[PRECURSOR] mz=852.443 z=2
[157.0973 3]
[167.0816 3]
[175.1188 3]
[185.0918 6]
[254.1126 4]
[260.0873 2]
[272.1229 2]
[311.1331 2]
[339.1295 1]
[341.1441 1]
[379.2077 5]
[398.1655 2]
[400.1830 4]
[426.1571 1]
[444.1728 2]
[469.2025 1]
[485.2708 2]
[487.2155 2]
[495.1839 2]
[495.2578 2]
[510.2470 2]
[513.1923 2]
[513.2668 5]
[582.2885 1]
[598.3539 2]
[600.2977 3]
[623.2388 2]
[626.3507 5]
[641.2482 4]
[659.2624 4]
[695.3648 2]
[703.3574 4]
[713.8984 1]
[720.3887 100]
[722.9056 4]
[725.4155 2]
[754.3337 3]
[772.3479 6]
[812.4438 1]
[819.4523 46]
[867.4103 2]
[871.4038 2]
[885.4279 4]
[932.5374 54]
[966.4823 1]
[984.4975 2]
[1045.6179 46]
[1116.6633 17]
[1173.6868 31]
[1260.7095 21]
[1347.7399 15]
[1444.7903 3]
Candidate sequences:
1. GDSPSSGALLVPLMGFR (firm)
Monoisotopic mass: 1702.8712 Da | Cleavages seen: 12 of 16 | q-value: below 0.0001 | Species: Sordaria macrospora | Neutral mass: 1702.871 Da
Peaks accounted for:
y1 175.12
y3 379.21
y4 510.25
y6 720.39
y7 819.45
y8 932.54
y9 1045.62
y10 1116.66
y11 1173.69
y12 1260.71
y13 1347.74
y14 1444.79
y14^2 722.91
b3 260.09
b5 444.17
b8 659.26
b9 772.35
b10 885.43
b11 984.50
y6-NH3 703.36
y14-H2O^2 713.90
b4-H2O 339.13
b5-H2O 426.16
b6-H2O 513.19
b8-H2O 641.25
b9-H2O 754.33
b10-H2O 867.41
b11-H2O 966.48
int SP-CO 157.10
int SP-H2O 167.08
int SP 185.09
int SPS-H2O 254.11
int SPS 272.12
int PSSGA 400.18
int PSSGAL 513.27

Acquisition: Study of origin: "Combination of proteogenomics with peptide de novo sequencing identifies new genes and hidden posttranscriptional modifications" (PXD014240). Material from Sordaria macrospora was analysed. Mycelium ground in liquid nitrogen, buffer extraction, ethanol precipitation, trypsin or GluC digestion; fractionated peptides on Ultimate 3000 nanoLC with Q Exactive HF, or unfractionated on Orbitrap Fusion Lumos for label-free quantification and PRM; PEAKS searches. Recorded for this sample: strain: R19027 (wild type); genotype: wild type; genome: PRJNA391581; material: mycelium; time: 7 days; medium: BMM liquid medium; method: trypsin digestion, pH 8. The digesting enzyme was trypsin.